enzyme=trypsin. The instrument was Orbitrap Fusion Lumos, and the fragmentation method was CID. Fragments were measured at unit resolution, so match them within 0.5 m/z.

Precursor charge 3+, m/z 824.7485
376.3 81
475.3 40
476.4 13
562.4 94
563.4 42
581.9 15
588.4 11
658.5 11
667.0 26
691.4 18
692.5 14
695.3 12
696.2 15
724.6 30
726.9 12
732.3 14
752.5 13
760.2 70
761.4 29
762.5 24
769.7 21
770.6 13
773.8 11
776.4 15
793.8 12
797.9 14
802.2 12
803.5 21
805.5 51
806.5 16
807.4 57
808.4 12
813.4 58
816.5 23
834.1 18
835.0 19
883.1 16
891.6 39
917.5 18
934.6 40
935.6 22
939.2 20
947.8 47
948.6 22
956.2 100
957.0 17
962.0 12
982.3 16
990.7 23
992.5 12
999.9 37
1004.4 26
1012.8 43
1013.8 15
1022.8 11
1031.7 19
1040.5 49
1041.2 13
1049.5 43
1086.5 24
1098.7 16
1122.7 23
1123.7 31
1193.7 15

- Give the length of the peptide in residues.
  18 residues long.

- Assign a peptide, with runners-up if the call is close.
  TSLFENDK[TMT6plex]DAGMENESVK[TMT6plex]
Confidence: 99%

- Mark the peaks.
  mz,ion
376.3,y1
475.3,y2
476.4,y2 M+1
562.4,y3
563.4,y3 M+1
667.0,b10-H2O++
691.4,y4
805.5,y5
806.5,y5 M+1
807.4,b7
808.4,b7 M+1
917.5,y6-NH3
934.6,y6
935.6,y6 M+1
947.8,y13++
956.2,b15++
999.9,b16++
1012.8,y14++
1122.7,y8
1193.7,y9

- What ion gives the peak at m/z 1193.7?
  At m/z 1193.7: y9, corresponding to the last 9 residues (AGMENESVK), charge 1+.

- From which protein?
  Leucine zipper protein 1 (LUZP1, Q86V48), residues 702 to 719.